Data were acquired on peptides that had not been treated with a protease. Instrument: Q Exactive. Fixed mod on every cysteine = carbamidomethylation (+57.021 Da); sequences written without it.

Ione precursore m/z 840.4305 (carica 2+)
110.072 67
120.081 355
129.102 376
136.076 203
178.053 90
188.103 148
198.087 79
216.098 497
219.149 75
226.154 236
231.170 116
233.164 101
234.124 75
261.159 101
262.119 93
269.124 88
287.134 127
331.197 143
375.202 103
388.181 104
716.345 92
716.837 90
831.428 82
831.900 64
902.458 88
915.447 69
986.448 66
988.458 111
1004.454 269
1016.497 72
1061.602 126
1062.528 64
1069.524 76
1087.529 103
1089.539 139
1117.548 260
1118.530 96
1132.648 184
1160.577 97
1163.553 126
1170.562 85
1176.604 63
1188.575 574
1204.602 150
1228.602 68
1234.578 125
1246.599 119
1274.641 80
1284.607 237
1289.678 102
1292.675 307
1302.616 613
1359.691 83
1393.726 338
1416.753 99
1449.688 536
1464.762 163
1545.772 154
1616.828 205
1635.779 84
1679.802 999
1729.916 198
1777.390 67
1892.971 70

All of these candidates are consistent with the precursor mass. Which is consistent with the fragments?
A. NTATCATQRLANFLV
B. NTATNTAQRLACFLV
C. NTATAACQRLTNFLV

A. Matched b and y ion counts: 14 for A, 9 for B and 11 for C.

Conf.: almost certain, 99%
Peak identities: 120.081 is imm F, 188.103 is a2, 198.087 is b2-H2O, 216.098 is b2, 231.170 is y2, 233.164 is internal FL-CO, 234.124 is internal NF-CO, 261.159 is internal FL, 262.119 is internal NF, 269.124 is b3-H2O, 287.134 is b3, 375.202 is internal NFL, 388.181 is b4, 716.345 is b13-H2O^2, 716.837 is b13-NH3^2, 831.428 is precursor-H2O^2, 986.448 is b9-H2O, 1004.454 is b9, 1061.602 is y9, 1089.539 is a10, 1117.548 is b10, 1132.648 is y10, 1160.577 is a11, 1170.562 is b11-H2O, 1188.575 is b11, 1284.607 is b12-H2O, 1292.675 is y11, 1302.616 is b12, 1393.726 is y12, 1449.688 is b13, 1464.762 is y13